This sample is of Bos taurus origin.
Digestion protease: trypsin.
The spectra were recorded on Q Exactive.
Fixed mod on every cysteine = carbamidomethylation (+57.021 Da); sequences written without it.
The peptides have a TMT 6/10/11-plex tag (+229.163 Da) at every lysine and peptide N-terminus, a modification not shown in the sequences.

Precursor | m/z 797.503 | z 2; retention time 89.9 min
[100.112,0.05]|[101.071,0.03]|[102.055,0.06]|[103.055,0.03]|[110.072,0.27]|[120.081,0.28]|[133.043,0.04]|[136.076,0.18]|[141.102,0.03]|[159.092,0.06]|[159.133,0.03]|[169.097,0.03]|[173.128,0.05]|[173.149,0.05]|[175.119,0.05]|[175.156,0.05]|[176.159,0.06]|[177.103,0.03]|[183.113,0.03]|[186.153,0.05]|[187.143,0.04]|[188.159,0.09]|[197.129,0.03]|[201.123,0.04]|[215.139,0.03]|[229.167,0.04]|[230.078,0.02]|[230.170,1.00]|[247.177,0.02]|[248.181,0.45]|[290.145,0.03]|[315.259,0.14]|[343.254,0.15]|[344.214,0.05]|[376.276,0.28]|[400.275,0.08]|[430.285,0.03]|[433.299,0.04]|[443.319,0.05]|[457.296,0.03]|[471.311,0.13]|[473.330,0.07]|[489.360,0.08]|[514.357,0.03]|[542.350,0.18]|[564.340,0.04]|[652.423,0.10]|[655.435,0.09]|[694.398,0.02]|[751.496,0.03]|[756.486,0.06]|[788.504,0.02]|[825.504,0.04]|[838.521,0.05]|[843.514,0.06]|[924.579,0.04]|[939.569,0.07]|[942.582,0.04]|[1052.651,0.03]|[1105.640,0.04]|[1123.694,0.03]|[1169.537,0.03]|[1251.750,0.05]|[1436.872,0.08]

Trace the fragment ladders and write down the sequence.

Precursor: m/z 797.503; charge: 2+; neutral mass: 1592.991 Da.

In the y series, reading runs from the C-terminus and begins at water plus a proton (19.018):
y1 376.276: +357.258 = K(+229.16)
y2 489.360: +113.084 = L/I
y3 652.423: +163.063 = Y
y4 751.496: +99.073 = V
y5 838.521: +87.025 = S
y6 939.569: +101.048 = T
y7 1052.651: +113.082 = L/I
y8 1123.694: +71.043 = A
y(n) 1251.750: +128.056 = a gap (could be Q, or A + G, in either order)
Taking the last y ion from MH+ leaves 342.25 = L/I with the terminal +229.16

Here is the b series, read from the N-terminus and starting from a proton (1.007):
b1 343.254: +342.247 = L/I with the terminal +229.16
b2 400.275: +57.021 = G
b3 471.311: +71.036 = A
b4 542.350: +71.039 = A
b5 655.435: +113.085 = L/I
b6 756.486: +101.051 = T
b7 843.514: +87.028 = S
b8 942.582: +99.068 = V
b9 1105.640: +163.058 = Y
From the last b ion up to MH+ less water: 470.35 = a gap (could be K(+229.16) + L/I, in either order)

The matched peptide is IGAAITSVYLK, calculated mass 1592.991 Da. Caveat: nothing in these steps tells L from I.

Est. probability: 0.99
What each peak is: 136.076 -> imm Y; 230.170 -> tag ion; 315.259 -> a1; 343.254 -> b1; 376.276 -> y1; 400.275 -> b2; 443.319 -> a3; 471.311 -> b3; 489.360 -> y2; 514.357 -> a4; 542.350 -> b4; 652.423 -> y3; 655.435 -> b5; 751.496 -> y4; 756.486 -> b6; 788.504 -> prec-H2O++; 825.504 -> b7-H2O; 838.521 -> y5; 843.514 -> b7; 924.579 -> b8-H2O; 939.569 -> y6; 942.582 -> b8; 1052.651 -> y7; 1105.640 -> b9; 1123.694 -> y8; 1251.750 -> y10